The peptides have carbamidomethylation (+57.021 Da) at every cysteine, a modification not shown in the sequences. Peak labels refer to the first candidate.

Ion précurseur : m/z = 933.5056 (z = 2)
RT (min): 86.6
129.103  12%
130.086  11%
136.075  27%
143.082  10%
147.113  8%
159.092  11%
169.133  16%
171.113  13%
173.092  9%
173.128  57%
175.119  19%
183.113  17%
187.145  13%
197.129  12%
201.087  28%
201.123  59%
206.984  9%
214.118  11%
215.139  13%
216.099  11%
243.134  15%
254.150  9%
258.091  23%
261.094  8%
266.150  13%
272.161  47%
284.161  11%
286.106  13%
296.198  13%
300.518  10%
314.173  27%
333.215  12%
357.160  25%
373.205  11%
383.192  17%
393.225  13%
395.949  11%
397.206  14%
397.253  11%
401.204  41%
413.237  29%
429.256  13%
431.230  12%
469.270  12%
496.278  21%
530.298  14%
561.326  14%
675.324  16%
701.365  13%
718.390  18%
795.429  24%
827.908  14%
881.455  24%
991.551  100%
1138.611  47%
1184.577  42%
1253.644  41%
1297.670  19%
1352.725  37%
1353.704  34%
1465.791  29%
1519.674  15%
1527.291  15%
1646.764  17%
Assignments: y1 +K 147.11; y3 +SV 333.22; y5 +VE 561.33; y7 +SF 795.43; y9 +PV 991.55; y9^2 496.28; y10 +F 1138.61; y11 +D 1253.64; y12 +V 1352.73; y13 +L 1465.79; b2 +TV 201.12; b3 +A 272.16; b4 +E 401.20; y1-H2O 129.10; y1-NH3 130.09; b2-H2O 183.11; b3-H2O 254.15; b4-H2O 383.19; a2 173.13; int PV-CO 169.13; int VA 171.11; int AE-CO 173.09; int PV 197.13; int AE 201.09; int EL-CO 215.14; int EL 243.13; int PVS-H2O 266.15; int PVS 284.16; int AEL 314.17; int FPVS 431.23; int PVSFV 530.30
Top hit: TVAELVDFPVSFVESVK
Reliability: 99%
Next best: none
Molecular formula: C87H136N18O27
Precursor error: +7.7 ppm
Bond coverage: 11 of 16
Observed mass: 1864.997 Da
Residues the ladder does not order: T1-V2, P9-V10, S11-F12, V13-E14, S15-V16

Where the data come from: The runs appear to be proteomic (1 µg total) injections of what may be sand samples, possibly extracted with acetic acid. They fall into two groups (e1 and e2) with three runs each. Enzyme: trypsin. Ions fragmented via HCD.